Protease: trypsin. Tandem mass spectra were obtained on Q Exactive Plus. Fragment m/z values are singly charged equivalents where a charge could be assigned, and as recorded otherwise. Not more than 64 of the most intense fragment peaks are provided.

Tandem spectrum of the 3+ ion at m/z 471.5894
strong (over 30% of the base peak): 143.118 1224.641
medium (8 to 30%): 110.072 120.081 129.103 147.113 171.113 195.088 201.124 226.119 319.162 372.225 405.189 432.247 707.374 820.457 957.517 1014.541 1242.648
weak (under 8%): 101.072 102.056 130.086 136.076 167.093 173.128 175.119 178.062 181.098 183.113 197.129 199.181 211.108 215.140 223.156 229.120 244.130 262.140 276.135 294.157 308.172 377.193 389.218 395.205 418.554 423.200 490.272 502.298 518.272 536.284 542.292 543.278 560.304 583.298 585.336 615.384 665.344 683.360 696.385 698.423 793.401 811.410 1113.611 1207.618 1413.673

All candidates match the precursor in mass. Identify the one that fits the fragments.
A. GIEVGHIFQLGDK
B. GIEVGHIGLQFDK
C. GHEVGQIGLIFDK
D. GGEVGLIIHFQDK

It's A: GIEVGHIFQLGDK. Matched b and y ions stand at 12 for A, 9 for B, 4 for C and 3 for D.

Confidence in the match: 0.99
Annotation: 101.072 is Q immonium, 102.056 is E immonium, 110.072 is H immonium, 120.081 is F immonium, 129.103 is y1-H2O, 130.086 is y1-NH3, 143.118 is a2, 147.113 is y1, 167.093 is internal-GH-CO, 171.113 is b2, 195.088 is internal-GH, 201.124 is internal-EV-CO, 211.108 is internal-EV-H2O, 229.120 is internal-EV, 244.130 is y2-H2O, 262.140 is y2, 276.135 is internal-FQ, 294.157 is internal-VGH, 308.172 is internal-GHI, 319.162 is y3, 389.218 is internal-IFQ, 423.200 is internal-EVGH, 432.247 is y4, 542.292 is y5-H2O, 543.278 is y5-NH3, 560.304 is y5, 707.374 is y6, 820.457 is y7, 957.517 is y8, 1014.541 is y9, 1113.611 is y10, 1224.641 is y11-H2O, 1242.648 is y11